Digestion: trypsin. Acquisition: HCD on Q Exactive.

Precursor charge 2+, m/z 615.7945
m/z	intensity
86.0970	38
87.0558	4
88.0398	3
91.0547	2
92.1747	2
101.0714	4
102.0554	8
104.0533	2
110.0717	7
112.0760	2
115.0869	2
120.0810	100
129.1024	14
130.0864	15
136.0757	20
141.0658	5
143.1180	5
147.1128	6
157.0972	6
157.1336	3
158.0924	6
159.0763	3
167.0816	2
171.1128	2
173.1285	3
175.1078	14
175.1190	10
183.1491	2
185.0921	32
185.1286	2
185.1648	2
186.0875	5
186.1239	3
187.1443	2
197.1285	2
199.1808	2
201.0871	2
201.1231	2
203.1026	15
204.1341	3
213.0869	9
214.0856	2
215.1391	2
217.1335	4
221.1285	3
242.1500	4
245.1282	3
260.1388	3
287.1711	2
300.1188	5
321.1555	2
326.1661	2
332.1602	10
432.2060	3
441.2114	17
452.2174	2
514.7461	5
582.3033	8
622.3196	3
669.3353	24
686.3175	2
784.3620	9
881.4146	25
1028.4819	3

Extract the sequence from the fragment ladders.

A neutral mass of 1229.574 Da follows from the precursor at m/z 615.7945 with charge 2+.

y fragments, read from the C-terminus, starting with one water and one proton (19.018):
y1 175.1190: +156.1012 = R
y(n) 582.3033: +407.1843 = an unread stretch
y(n) 669.3353: +87.0320 = S
y(n) 784.3620: +115.0267 = D
y(n) 881.4146: +97.0526 = P
y(n) 1028.4819: +147.0673 = F
Step from the last y ion to MH+: 202.10 = perhaps T + T

These steps get as far as [202.10 Da]FPDS[407.1843 Da]R, leaving the gaps open.

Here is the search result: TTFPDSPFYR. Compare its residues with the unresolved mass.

TT accounts for the 202.10 gap (calc. 202.095).
PFY accounts for the 407.1843 gap (calc. 407.185).
Peptide mass: 1229.572 Da (calculated).

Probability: 0.99
What each peak is:
- 120.08: immonium F
- 185.09: b2-H2O
- 881.41: y7
- 669.34: y5
- 136.08: immonium Y
- 441.21: y7++
- 203.10: b2
- 175.11: a2
- 332.16: b3-H2O
- 175.12: y1
- 784.36: y6
- 213.09: int PD
- 582.30: y4
- 158.09: y1-NH3
- 514.75: y8++
- 300.12: int PDS
- 217.13: int FP-CO
- 245.13: int FP
- 88.04: immonium D
- 1028.48: y8
- 432.21: y7-H2O++
- 321.16: y2-NH3
- 326.17: y5-H2O++